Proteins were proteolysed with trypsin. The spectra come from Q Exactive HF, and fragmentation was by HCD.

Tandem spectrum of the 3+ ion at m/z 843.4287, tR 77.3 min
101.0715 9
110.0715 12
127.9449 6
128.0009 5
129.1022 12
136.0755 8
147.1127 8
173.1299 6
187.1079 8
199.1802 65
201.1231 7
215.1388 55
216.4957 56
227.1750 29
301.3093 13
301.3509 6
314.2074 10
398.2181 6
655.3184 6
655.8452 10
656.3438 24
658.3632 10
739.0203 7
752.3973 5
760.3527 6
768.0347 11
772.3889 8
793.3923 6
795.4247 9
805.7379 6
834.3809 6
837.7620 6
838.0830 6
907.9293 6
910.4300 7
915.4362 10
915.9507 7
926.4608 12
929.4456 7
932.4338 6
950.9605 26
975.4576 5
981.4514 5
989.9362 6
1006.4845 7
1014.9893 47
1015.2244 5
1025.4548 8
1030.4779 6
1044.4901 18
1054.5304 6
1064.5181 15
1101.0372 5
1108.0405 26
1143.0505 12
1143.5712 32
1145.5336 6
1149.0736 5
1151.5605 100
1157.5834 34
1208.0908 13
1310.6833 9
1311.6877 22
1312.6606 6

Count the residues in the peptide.
22 residues in total.

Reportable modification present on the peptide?
None to report.

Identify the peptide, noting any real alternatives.
ILSSVQAMRTQMQQMHGRMVPV (prob. 99%)

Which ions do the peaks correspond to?
1151.56 y(20)^2+ | 199.18 a(2) | 215.14 y(2) | 1014.99 y(17)^2+ | 1157.58 b(20)^2+ | 227.18 b(2) | 950.96 y(16)^2+ | 1108.04 b(19)^2+ | 1064.52 y(18)^2+ | 1208.09 y(21)^2+ | 926.46 y(8) | 110.07 imm. H | 1143.05 y(20)-NH3^2+ | 768.03 y(20)^3+ | 314.21 b(3) | 658.36 y(6) | 915.44 y(15)^2+ | 795.42 y(7) | 101.07 imm. Q | 187.11 internal-SV | 201.12 internal-LS | 1006.48 y(17)-NH3^2+ | 173.13 internal-LS-CO | 793.39 b(14)-NH3^2+ | 837.76 parent-NH3^3+ | 398.22 y(7)^2+ | 1054.53 y(9) | 805.74 y(21)^3+ | 1149.07 b(20)-NH3^2+